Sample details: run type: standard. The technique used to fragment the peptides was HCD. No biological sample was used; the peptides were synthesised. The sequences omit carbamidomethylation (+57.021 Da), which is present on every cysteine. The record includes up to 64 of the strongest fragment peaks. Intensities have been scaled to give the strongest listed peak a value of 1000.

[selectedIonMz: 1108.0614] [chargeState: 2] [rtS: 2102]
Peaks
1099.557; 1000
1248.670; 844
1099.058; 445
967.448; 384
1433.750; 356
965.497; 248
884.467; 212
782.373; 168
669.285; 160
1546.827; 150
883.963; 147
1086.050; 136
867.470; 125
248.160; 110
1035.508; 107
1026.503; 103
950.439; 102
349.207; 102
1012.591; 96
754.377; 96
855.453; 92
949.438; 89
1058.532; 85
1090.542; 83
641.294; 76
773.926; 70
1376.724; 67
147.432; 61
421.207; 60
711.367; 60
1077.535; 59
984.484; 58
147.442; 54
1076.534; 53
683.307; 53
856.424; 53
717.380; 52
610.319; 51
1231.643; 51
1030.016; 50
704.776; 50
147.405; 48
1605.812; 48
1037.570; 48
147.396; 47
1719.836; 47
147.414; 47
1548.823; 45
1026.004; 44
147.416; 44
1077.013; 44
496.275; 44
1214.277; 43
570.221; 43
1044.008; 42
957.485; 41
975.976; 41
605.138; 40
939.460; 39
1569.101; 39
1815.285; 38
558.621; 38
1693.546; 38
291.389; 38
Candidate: VGEYGYLGQPNAVRTNFTTK
Confidence: 99%
Molecular formula: C99H151N27O31
Theoretical neutral mass: 2214.1069 Da
Precursor error: +0.6 ppm
Cleavages seen: 16 of 19
Annotated peaks: {"y2": 248.160, "y3": 349.207, "y4": 496.275, "y5": 610.319, "y6": 711.367, "y7": 867.470, "y9": 1037.570, "y11": 1248.670, "y12": 1376.724, "y13": 1433.750, "y13(2+)": 717.380, "y14": 1546.827, "y14(2+)": 773.926, "y15(2+)": 855.453, "y16(2+)": 883.963, "y17(2+)": 965.497, "y18(2+)": 1030.016, "y19(2+)": 1058.532, "b6": 669.285, "b7": 782.373, "b9": 967.448, "b15": 1605.812, "b16": 1719.836, "b18(2+)": 984.484, "y11-NH3": 1231.643, "b9-H2O": 949.438, "b9-NH3": 950.439, "b18-NH3(2+)": 975.976, "b19-H2O(2+)": 1026.004, "b19-NH3(2+)": 1026.503, "a6": 641.294, "a7": 754.377, "a9": 939.460, "parent-H2O(2+)": 1099.058, "parent-NH3(2+)": 1099.557, "y16(2+) isotope": 884.467}